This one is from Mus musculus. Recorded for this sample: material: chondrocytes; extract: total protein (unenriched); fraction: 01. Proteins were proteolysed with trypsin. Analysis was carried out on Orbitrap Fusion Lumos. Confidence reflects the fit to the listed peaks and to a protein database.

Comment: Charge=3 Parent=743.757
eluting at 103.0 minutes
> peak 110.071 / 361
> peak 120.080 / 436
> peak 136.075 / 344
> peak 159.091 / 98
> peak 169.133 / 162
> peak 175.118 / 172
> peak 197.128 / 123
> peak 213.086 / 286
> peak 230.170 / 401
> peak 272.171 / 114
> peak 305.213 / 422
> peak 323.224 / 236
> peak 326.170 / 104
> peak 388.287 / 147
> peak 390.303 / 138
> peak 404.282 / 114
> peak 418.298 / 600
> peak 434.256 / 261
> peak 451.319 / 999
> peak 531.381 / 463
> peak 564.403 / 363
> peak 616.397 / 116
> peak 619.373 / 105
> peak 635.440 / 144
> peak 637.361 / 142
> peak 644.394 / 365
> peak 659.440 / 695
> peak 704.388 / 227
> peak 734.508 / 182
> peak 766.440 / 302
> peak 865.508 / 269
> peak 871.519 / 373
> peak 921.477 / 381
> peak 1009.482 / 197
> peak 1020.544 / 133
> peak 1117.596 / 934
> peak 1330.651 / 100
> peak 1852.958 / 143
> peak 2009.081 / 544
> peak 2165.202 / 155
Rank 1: [+304.2071]-LLQPDLQPVSASQLYPR [very high, 99%]
Mods: a TMTpro tag on the N-terminus
Elemental formula: C95[13C]7H166N24[15N]2O29
Intensity explained: 41%
Bonds covered: 9 of 16
Protein match: Dynactin subunit 4 (Dctn4, Q8CBY8)
Species: Mus musculus
Neutral mass: 2228.249 Da
Order not fixed by the main ion series: P4-D5, L6-Q7, S10-Y15
What each peak is: 175.118 y1, 272.171 y2, 921.477 y8, 1020.544 y9, 1117.596 y10, 418.298 b1, 531.381 b2, 659.440 b3, 871.519 b5, 390.303 a1, 326.170 internal PDL, 136.075 imm(Y), 305.213 whole tag